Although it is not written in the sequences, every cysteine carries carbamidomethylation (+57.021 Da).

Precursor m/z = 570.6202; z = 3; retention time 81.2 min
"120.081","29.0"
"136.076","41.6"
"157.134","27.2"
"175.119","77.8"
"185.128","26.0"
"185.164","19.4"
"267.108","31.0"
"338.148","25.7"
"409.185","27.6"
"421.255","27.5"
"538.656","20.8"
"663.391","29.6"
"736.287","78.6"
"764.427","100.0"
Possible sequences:
  EHAAPDDPLTELFVR: firm
Modified residues: none
Mass error: -1.9 ppm
Share of listed intensity explained: 76%
Cleavages seen: 8 of 14
Observed mass: 1708.839 Da
Order taken from the database: E1-H2, P5-D7, P8-L9, E11-L12, F13-V14
Fragment matches: 175.119 = y1; 421.255 = y3; 663.391 = y5; 764.427 = y6; 267.108 = b2; 338.148 = b3; 409.185 = b4; 736.287 = b7; 120.081 = imm(F)

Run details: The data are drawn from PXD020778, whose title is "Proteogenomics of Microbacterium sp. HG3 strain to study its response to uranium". The biological material was derived from Microbacterium sp. The study examines the proteome of Microbacterium sp. HG3 exposed to 10 µM uranyl nitrate compared with unexposed control cultures. Samples were taken 30 min, 4 h and 24 h after exposure, and spectra were searched against a protein database derived from the strain's complete genome. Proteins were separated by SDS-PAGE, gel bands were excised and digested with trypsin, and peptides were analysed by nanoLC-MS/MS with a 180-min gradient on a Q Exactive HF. Recorded for this sample: strain: HG3. The peptides come from proteins digested with trypsin. Run on Q Exactive HF.